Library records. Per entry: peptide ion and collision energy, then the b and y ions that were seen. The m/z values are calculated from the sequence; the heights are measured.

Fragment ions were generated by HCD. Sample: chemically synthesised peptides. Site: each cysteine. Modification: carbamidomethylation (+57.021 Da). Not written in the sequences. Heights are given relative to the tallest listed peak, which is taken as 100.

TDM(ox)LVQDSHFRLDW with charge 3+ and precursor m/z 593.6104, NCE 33
205.10 (45) [y1] 217.08 (99) [b2] 320.12 (19) [y2] 364.12 (70) [b3] 433.21 (4) [y3] 437.22 (37) [y6^2]
477.20 (13) [b4] 480.74 (72) [y7^2] 538.25 (21) [y8^2] 576.27 (5) [b5] 589.31 (34) [y4] 602.28 (49) [y9^2]
651.81 (100) [y10^2] 708.36 (61) [y11^2] 736.38 (78) [y5] 781.87 (24) [y12^2] 839.39 (10) [y13^2] 873.44 (25) [y6]
960.47 (32) [y7] 1075.50 (42) [y8] 1203.55 (42) [y9] 1302.62 (17) [y10] 1415.71 (2) [y11]

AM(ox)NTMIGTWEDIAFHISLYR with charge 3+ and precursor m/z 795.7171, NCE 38
175.12 (44) [y1] 219.08 (59) [b2] 333.12 (20) [b3] 338.18 (22) [y2] 394.72 (21) [y6^2] 434.17 (25) [b4]
451.27 (13) [y3] 468.26 (8) [y7^2] 503.78 (3) [y8^2] 538.30 (78) [y4] 560.32 (9) [y9^2] 617.83 (3) [y10^2]
651.38 (70) [y5] 682.35 (3) [y11^2] 775.39 (10) [y12^2] 788.44 (80) [y6] 854.43 (9) [y14^2] 935.51 (76) [y7]
1006.55 (100) [y8] 1119.63 (42) [y9] 1234.66 (51) [y10] 1363.70 (42) [y11] 1549.78 (13) [y12] 1650.83 (2) [y13]
1707.85 (8) [y14]

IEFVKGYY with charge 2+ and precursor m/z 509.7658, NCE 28
182.08 (35) [y1] 243.13 (66) [b2] 345.14 (1) [y2] 388.70 (2) [y6^2] 390.20 (7) [b3] 453.22 (1) [y7^2]
530.26 (31) [y4] 629.33 (19) [y5] 674.39 (3) [b6] 776.40 (100) [y6] 837.45 (13) [b7] 905.44 (44) [y7]

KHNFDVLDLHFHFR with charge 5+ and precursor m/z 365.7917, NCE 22
175.12 (6) [y1] 190.61 (2) [b3^2] 230.13 (5) [y3^2] 248.46 (11) [y5^3] 264.14 (1) [b4^2] 266.16 (5) [b2]
286.16 (85) [y6^3] 303.66 (13) [y4^2] 321.65 (19) [b5^2] 322.19 (20) [y2] 324.50 (5) [y7^3] 362.19 (26) [y8^3]
371.19 (18) [b6^2] 372.19 (91) [y5^2] 380.20 (4) [b3] 395.22 (7) [y9^3] 427.73 (2) [b7^2] 428.73 (34) [y6^2]
433.56 (1) [y10^3] 459.25 (22) [y3] 485.24 (13) [b8^2] 486.25 (100) [y7^2] 527.27 (2) [b4] 542.79 (72) [y8^2]
592.32 (4) [y9^2] 606.31 (33) [y4] 642.30 (13) [b5] 649.84 (3) [y10^2] 741.37 (7) [b6] 743.37 (7) [y5]

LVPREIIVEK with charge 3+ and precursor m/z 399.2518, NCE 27
147.11 (8) [y1] 213.16 (8) [b2] 276.16 (5) [y2] 375.22 (3) [y3] 488.31 (1) [y4] 492.30 (100) [y8^2]
541.83 (5) [y9^2] 708.44 (10) [b6]

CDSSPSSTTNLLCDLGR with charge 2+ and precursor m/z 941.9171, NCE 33
175.12 (11) [y1] 232.14 (28) [y2] 276.06 (86) [b2] 345.22 (56) [y3] 363.10 (53) [b3] 450.13 (15) [b4]
460.25 (25) [y4] 547.18 (4) [b5] 620.28 (61) [y5] 634.21 (3) [b6] 717.36 (34) [y13^2] 733.37 (64) [y6]
760.87 (3) [y14^2] 846.45 (28) [y7] 960.49 (35) [y8] 1061.54 (42) [y9] 1150.47 (2) [b11] 1162.59 (40) [y10]
1249.62 (32) [y11] 1336.65 (25) [y12] 1433.71 (100) [y13] 1520.74 (10) [y14] 1607.77 (6) [y15]